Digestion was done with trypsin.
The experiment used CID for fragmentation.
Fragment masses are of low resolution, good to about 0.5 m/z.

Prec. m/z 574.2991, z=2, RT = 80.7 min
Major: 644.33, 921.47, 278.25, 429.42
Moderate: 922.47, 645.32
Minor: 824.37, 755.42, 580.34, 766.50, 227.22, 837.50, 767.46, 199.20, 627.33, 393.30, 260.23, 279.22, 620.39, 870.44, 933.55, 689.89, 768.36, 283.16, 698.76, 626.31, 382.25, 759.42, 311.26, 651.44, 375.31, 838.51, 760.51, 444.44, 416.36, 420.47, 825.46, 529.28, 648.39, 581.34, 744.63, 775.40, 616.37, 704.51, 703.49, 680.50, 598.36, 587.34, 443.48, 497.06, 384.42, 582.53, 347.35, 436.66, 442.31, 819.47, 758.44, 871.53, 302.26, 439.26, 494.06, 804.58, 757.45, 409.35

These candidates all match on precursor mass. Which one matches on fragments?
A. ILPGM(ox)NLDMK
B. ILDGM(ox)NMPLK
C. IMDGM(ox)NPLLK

It's A: ILPGM(ox)NLDMK.

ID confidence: high
Annotated peaks:
278.25 y2 +MK
393.30 y3 +D
620.39 y5 +NL
824.37 y7 +GM(ox)
921.47 y8 +P
227.22 b2 +IL
755.42 b7
870.44 b8 +D
260.23 y2-H2O
199.20 a2
825.46 y7 13C
871.53 b8 13C
922.47 y8 13C